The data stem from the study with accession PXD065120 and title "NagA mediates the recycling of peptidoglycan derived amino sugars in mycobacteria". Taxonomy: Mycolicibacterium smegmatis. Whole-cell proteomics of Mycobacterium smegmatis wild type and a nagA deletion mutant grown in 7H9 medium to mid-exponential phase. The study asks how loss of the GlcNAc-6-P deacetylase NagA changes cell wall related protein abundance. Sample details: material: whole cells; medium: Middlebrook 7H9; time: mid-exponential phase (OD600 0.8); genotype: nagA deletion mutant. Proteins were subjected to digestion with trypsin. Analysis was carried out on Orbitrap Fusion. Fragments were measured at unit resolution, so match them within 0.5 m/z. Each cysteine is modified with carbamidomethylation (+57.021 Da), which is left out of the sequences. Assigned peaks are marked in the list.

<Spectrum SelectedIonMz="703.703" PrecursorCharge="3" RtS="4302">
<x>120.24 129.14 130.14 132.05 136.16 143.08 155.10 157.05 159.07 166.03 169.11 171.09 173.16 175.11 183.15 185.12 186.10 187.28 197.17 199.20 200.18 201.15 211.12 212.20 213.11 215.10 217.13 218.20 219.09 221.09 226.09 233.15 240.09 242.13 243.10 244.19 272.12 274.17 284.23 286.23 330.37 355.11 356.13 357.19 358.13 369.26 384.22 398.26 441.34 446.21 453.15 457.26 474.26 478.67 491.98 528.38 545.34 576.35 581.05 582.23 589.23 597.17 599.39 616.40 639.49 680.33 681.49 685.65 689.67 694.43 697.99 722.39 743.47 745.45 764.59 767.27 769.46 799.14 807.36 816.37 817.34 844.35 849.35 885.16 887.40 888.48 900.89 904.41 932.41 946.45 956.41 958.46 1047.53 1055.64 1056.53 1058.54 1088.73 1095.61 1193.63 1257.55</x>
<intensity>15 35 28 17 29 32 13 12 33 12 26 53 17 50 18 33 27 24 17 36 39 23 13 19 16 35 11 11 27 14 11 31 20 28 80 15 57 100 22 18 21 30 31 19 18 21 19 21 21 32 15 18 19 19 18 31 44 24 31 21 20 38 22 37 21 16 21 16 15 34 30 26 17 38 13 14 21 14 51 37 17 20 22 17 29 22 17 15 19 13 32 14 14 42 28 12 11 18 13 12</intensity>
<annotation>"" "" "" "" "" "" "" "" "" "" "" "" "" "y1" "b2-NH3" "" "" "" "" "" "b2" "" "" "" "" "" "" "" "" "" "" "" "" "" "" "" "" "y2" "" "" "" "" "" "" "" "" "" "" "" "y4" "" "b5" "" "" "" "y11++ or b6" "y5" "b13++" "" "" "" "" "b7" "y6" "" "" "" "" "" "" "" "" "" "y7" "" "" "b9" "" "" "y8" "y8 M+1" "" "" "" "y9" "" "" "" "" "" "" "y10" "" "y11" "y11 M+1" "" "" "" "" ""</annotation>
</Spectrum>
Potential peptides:
1) AQTGVAAVAVADPAAAEAVGDVR - 99%
Mods: none
Formula: C89H149N27O32
Share of listed intensity explained: 26%
Bonds covered: 14 of 22
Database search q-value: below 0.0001
Source protein: 1-deoxy-D-xylulose 5-phosphate reductoisomerase (dxr, A0QVH7)
Position in protein: 59-81
Organism: Mycolicibacterium smegmatis